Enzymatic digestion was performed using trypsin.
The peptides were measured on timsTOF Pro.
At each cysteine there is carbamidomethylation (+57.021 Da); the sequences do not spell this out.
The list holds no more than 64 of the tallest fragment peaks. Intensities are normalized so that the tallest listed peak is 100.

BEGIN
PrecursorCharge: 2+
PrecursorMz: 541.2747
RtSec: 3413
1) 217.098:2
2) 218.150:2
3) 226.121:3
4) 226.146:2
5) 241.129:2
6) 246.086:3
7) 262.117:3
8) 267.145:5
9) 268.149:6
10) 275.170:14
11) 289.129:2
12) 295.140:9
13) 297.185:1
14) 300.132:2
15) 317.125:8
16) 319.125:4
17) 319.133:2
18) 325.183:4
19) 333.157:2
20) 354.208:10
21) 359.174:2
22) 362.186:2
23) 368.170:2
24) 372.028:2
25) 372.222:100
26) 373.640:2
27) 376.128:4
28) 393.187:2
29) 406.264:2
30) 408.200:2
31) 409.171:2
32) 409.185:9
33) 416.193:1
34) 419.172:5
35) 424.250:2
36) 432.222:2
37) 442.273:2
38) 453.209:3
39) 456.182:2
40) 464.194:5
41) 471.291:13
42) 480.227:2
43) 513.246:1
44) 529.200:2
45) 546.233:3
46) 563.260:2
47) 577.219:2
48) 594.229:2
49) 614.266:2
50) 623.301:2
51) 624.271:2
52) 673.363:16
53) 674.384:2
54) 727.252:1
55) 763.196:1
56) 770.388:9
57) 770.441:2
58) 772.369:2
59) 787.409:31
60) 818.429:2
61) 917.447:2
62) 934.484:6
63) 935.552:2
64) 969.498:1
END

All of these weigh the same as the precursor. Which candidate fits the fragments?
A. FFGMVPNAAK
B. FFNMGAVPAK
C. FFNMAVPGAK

C, FFNMAVPGAK. b and y ions matched in the spectrum: 4 for A, 6 for B and 9 for C.

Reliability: high, 99%
Assignments: 372.222 y4; 787.409 y8; 673.363 y7; 275.170 y3; 471.291 y5; 295.140 b2; 770.388 y8-NH3; 409.185 b3; 317.125 internal-NMA; 934.484 y9; 267.145 a2; 464.194 internal-FNMA; 325.183 internal-AVPG; 262.117 internal-FN; 594.229 b5-NH3; 218.150 y2; 416.193 internal-NMAV